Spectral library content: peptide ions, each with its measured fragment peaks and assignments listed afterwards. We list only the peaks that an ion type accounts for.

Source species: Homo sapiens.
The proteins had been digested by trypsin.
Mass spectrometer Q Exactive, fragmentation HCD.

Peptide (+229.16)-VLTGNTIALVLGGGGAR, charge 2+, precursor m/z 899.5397
(158.092 6.4)[y1-NH3+] (175.119 24.1)[y1+]
(230.170 100.0)[intact tag] (301.244 52.6)[a1+]
(329.239 74.1)[b1+] (414.327 7.8)[a2+]
(442.323 40.8)[b2+] (474.242 12.8)[y6+]
(543.371 15.5)[b3+] (587.327 13.0)[y7+]
(600.392 7.6)[b4+] (686.392 7.6)[y8+]
(714.435 11.6)[b5+] (797.472 8.1)[b6-H2O+]
(799.480 8.8)[y9+] (815.483 25.0)[b6+]
(870.517 16.9)[y10+] (891.031 13.4)[precursor-NH3++]
(928.568 13.0)[b7+] (983.601 12.5)[y11+]
(999.602 21.2)[b8+] (1084.645 11.1)[y12+]
(1112.690 15.0)[b9+] (1198.690 8.7)[y13+]
(1211.760 7.0)[b10+] (1255.712 30.6)[y14+]
(1356.760 39.1)[y15+] (1469.845 49.4)[y16+]
Confidence in the match: almost certain, 99%

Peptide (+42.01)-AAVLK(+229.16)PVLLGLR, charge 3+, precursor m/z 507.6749
(158.092 2.4)[y1-NH3+] (175.119 10.5)[y1+]
(185.092 26.0)[b2+] (230.171 100.0)[intact tag]
(256.166 16.7)[a3+] (284.161 25.6)[b3+]
(284.197 5.5)[internal AVL] (310.213 20.1)[internal PVL]
(328.199 4.8)[y3-NH3+] (345.225 3.9)[y3+]
(441.282 5.4)[y4-NH3+] (458.309 6.3)[y4+]
(480.319 4.2)[internal PVLLG] (562.890 9.7)[y8++]
(570.419 12.9)[internal VLK(+229.16)] (571.391 14.0)[y5+]
(619.433 8.7)[y9++] (641.457 2.0)[internal AVLK(+229.16)]
(670.460 4.6)[y6+] (750.491 6.0)[y7-NH3+]
(754.502 2.3)[b5+] (767.515 92.0)[y7+]
Confidence in the match: almost certain, 99%

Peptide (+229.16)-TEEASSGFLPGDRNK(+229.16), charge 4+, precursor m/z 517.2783
(120.081 32.8)[F immonium] (230.170 40.4)[intact tag]
(292.129 5.4)[internal SGF] (303.224 4.0)[a1+]
(305.845 6.7)[y6+++] (323.713 16.0)[y3++]
(331.218 14.3)[b1+] (376.275 21.9)[y1+]
(409.737 8.1)[y5++] (432.265 8.1)[a2+]
(449.750 16.4)[y6-NH3++] (458.264 100.0)[y6++]
(460.260 30.2)[b2+] (490.320 5.1)[y2+]
(514.806 19.6)[y7++] (561.308 17.0)[a3+]
(588.341 12.8)[y8++] (589.303 67.1)[b3+]
(616.851 25.0)[y9++] (632.344 6.5)[a4+]
(660.344 23.3)[b4+] (703.882 7.0)[y11++]
(729.362 10.4)[b5-H2O+] (747.373 9.1)[b5+]
(801.443 4.6)[y5-NH3+] (873.416 4.2)[b7-H2O+]
(891.424 13.7)[b7+] (898.492 7.5)[y6-NH3+]
(915.519 8.9)[y6+] (1038.496 4.6)[b8+]
Confidence in the match: almost certain, 99%

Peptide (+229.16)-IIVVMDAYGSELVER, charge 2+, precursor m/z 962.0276
(136.076 9.0)[Y immonium] (175.119 31.4)[y1+]
(230.170 100.0)[intact tag] (287.135 5.4)[y2-NH3+]
(304.162 4.3)[y2+] (315.260 45.3)[a1+]
(343.255 79.7)[b1+] (428.344 8.4)[a2+]
(456.339 58.4)[b2+] (516.314 15.8)[y4+]
(527.413 5.2)[a3+] (555.408 45.2)[b3+]
(654.476 23.3)[b4+] (785.519 7.0)[b5+]
(789.410 6.0)[y7+] (900.544 19.5)[b6+]
(952.477 5.2)[y8+] (971.581 12.3)[b7+]
(1023.512 53.5)[y9+] (1138.540 11.5)[y10+]
(1269.577 17.9)[y11+] (1368.648 16.9)[y12+]
(1467.716 18.0)[y13+] (1468.719 20.6)[y13+ M+1]
(1580.801 20.3)[y14+] (1581.803 27.0)[y14+ M+1]
Confidence in the match: almost certain, 99%

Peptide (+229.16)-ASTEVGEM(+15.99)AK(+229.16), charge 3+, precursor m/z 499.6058
(187.071 8.0)[internal GE] (230.170 57.9)[intact tag]
(301.207 9.2)[b1+] (376.275 82.4)[y1+]
(388.238 20.1)[b2+] (447.312 76.7)[y2+]
(471.275 9.0)[b3-H2O+] (489.286 25.8)[b3+]
(530.349 29.2)[y3-CH4SO+] (590.334 26.7)[a4+]
(594.350 10.3)[y3+] (618.329 100.0)[b4+]
(716.414 11.9)[y5-CH4SO+] (717.396 15.2)[b5+]
(774.418 18.0)[b6+] (903.458 10.7)[b7+]
Confidence in the match: almost certain, 99%